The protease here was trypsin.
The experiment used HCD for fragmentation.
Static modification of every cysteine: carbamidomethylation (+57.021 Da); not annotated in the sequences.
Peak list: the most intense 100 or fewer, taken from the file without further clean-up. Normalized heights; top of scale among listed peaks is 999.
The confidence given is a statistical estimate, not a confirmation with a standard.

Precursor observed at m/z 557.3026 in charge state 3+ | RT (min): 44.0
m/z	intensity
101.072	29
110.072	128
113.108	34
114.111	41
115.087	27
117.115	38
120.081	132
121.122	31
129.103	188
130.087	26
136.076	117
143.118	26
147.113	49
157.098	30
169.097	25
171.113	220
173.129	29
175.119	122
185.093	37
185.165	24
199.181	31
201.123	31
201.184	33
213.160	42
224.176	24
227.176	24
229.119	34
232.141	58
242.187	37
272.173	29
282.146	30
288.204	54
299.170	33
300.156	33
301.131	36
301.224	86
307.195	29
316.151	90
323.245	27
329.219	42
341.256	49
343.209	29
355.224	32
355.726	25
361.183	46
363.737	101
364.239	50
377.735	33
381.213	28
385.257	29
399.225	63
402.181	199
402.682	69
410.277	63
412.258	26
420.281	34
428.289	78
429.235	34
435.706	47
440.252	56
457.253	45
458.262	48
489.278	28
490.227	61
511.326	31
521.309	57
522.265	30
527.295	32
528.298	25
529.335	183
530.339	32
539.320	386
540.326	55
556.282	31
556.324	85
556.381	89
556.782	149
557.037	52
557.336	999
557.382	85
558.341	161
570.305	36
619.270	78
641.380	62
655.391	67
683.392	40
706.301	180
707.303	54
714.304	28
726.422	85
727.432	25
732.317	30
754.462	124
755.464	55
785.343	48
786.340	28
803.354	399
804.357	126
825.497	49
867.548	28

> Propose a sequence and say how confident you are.
- VKHYLILPSEEEGR, high, 99%

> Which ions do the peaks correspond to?
175.119 y1, 232.141 y2, 361.183 y3, 490.227 y4, 619.270 y5, 706.301 y6, 803.354 y7, 402.181 y7^2, 641.380 b5, 754.462 b6, 377.735 b6^2, 867.548 b7, 301.131 y5-18^2, 785.343 y7-18, 527.295 internal HYLI, 110.072 Imm-H, 136.076 Imm-Y, 402.682 y7^2 13C, 707.303 y6 13C, 755.464 b6 13C, 786.340 y7-18 13C, 804.357 y7 13C

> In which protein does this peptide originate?
Growth factor receptor-bound protein 7 (GRB7, Q14451), residues 477 to 490.

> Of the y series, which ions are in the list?
y1, y2, y3, y4, y5, y6 and y7.

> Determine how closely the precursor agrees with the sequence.
Theoretical m/z = 557.3018, thus error = +1.5 ppm.

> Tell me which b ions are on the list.
b5, b6 and b7.